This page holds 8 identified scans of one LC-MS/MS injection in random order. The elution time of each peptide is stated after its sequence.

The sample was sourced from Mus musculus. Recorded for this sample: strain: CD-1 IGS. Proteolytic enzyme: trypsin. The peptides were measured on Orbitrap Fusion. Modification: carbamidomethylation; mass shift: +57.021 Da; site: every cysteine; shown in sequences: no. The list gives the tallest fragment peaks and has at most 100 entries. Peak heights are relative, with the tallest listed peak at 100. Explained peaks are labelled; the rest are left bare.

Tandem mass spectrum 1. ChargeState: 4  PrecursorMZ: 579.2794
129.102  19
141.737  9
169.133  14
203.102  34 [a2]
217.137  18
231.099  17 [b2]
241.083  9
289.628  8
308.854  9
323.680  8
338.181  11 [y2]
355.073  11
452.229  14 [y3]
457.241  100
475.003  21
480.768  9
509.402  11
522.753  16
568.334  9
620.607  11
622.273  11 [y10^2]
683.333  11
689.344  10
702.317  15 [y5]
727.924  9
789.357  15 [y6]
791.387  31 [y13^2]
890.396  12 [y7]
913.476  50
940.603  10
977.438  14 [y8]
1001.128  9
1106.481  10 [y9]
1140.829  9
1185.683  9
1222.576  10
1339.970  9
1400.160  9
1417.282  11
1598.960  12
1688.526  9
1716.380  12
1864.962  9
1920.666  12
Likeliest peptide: TEEGTSKPLKHESTSSYNYR
Assignment confidence: near certain, 99%
RT: 30.4 min

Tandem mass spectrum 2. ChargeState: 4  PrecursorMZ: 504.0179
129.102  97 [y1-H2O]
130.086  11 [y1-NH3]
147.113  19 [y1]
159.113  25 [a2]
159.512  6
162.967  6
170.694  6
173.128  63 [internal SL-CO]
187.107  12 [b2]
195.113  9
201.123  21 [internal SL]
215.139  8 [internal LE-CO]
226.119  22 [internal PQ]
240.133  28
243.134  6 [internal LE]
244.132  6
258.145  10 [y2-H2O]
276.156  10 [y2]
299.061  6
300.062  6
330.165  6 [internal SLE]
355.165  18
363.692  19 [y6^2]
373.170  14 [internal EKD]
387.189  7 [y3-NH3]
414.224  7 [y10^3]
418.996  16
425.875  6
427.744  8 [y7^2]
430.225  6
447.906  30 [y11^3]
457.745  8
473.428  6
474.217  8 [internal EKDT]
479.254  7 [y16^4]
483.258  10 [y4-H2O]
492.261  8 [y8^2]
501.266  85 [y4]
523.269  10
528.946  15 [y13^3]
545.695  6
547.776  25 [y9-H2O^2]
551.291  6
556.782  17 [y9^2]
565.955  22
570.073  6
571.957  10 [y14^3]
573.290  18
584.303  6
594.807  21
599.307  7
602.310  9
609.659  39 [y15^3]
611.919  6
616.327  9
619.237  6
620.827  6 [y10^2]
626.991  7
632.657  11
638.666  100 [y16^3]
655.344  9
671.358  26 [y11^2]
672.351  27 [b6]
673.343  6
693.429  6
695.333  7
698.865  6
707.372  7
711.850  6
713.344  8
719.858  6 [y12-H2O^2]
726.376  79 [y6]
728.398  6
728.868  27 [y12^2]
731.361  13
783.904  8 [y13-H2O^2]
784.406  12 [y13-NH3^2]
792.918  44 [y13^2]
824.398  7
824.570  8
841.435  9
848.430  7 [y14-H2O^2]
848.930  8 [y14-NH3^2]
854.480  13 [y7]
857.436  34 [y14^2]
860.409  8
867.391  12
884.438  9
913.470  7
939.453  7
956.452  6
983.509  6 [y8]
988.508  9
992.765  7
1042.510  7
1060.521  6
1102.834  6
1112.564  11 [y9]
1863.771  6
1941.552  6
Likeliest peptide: VSLEKDTKEEKPQPQEK
Assignment confidence: near certain, 99%
RT: 27.5 min

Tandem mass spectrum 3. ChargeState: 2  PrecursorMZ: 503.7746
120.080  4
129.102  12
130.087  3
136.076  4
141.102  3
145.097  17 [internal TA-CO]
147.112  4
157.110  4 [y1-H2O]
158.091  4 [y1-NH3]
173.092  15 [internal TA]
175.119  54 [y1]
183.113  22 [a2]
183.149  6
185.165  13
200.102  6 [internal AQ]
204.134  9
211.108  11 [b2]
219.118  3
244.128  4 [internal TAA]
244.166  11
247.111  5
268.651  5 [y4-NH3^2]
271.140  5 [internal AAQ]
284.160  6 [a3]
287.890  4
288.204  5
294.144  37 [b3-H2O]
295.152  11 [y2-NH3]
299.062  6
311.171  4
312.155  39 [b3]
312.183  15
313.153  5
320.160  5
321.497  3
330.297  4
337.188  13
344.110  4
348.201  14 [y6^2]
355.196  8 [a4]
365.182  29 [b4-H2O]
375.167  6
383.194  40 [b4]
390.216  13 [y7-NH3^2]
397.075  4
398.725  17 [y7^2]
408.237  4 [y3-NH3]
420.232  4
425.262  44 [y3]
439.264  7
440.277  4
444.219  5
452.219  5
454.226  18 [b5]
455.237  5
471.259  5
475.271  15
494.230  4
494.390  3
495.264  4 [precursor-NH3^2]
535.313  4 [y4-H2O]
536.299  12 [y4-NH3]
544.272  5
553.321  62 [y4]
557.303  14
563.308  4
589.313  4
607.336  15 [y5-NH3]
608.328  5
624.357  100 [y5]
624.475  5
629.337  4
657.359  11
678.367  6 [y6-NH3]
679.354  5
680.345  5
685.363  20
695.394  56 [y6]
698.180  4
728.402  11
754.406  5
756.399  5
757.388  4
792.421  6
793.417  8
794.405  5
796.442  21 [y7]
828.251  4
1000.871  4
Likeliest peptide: (-17.03)-QVTAAQLHR
Assignment confidence: near certain, 99%
RT: 41.7 min

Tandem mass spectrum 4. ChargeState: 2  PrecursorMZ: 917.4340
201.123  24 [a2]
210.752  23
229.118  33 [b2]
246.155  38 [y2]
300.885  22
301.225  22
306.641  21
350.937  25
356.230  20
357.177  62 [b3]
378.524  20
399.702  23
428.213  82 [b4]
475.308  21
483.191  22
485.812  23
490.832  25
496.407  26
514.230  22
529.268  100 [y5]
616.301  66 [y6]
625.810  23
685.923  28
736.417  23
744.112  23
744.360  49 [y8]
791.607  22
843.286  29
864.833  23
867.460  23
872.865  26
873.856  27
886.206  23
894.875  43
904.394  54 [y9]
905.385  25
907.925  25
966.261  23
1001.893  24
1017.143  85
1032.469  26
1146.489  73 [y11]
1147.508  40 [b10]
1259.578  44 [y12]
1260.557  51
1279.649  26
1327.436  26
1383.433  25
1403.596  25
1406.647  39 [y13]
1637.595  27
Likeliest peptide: DIQAFLNQCGASPGEAR
Assignment confidence: near certain, 99%
RT: 63.8 min

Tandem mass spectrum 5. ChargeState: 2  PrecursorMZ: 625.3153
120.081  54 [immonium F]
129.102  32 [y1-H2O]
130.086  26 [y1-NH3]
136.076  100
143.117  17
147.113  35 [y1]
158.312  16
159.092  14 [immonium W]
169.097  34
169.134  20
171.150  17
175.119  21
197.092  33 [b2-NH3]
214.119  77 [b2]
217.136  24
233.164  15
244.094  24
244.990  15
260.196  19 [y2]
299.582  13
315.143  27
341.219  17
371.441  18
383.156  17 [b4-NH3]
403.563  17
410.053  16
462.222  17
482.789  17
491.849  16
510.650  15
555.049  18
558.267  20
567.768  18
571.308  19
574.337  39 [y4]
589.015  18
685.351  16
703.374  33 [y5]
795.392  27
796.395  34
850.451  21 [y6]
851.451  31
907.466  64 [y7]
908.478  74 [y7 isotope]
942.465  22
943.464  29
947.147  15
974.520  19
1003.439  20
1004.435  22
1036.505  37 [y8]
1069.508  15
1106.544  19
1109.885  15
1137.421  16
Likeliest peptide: VNEGFEWQLK
Assignment confidence: near certain, 99%
RT: 60.7 min

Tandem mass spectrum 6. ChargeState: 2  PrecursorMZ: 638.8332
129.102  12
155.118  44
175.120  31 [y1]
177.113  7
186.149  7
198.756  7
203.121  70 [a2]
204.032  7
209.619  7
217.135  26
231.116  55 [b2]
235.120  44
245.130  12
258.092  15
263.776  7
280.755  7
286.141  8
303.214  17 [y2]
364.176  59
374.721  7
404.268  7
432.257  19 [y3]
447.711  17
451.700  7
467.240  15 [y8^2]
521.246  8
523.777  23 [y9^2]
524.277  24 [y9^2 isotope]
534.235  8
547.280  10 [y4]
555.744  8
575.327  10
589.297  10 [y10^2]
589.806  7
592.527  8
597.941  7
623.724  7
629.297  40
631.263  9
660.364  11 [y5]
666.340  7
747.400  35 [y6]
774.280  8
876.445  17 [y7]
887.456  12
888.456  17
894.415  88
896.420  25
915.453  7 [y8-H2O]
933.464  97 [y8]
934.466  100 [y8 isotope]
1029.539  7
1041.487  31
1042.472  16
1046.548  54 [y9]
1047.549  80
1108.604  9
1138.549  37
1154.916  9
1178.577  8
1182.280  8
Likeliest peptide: VMIGESIDEKR
Assignment confidence: near certain, 99%
RT: 41.3 min

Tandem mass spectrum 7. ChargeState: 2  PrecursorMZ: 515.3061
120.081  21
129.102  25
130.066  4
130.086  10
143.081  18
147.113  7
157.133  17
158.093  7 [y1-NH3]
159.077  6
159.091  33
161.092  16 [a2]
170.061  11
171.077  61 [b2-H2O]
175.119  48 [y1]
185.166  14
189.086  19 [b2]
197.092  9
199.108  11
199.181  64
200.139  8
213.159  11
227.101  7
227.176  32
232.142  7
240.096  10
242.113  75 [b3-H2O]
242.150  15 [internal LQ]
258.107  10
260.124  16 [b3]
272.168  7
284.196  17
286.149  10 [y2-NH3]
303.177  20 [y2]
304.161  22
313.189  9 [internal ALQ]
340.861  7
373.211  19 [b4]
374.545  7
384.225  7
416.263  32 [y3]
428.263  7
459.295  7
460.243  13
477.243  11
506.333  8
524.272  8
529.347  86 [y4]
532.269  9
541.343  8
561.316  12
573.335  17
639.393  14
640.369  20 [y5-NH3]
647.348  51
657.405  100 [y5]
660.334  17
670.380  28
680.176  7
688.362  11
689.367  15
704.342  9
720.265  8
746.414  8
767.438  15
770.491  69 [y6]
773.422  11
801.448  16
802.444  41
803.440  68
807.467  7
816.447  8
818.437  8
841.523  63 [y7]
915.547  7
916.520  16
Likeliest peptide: STALQLIQR
Assignment confidence: near certain, 99%
Probably co-isolated: IILDNLQAK (2+), giving y1 = 147.113, b2 = 227.176, y4 = 459.295, y5 = 573.335, y6 = 688.362, y7 = 801.448
RT: 53.2 min

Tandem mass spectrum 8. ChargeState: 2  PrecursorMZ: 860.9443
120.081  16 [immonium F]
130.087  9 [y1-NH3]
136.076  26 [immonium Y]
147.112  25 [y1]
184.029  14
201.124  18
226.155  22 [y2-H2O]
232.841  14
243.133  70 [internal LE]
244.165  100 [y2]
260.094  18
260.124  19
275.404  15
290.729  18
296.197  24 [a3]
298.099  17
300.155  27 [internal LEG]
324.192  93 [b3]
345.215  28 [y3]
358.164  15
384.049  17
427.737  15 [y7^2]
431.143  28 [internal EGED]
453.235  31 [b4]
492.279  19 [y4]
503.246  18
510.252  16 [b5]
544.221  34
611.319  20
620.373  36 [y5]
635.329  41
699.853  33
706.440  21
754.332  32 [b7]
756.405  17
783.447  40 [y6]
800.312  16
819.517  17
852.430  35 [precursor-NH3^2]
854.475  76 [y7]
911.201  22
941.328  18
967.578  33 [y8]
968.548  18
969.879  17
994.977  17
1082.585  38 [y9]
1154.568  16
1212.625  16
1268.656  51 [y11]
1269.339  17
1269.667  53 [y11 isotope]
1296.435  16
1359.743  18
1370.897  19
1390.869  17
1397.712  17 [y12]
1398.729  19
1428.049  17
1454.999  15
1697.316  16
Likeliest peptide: (-17.03)-QVLEGEDIAYKFTPK
Assignment confidence: near certain, 99%
RT: 69.3 min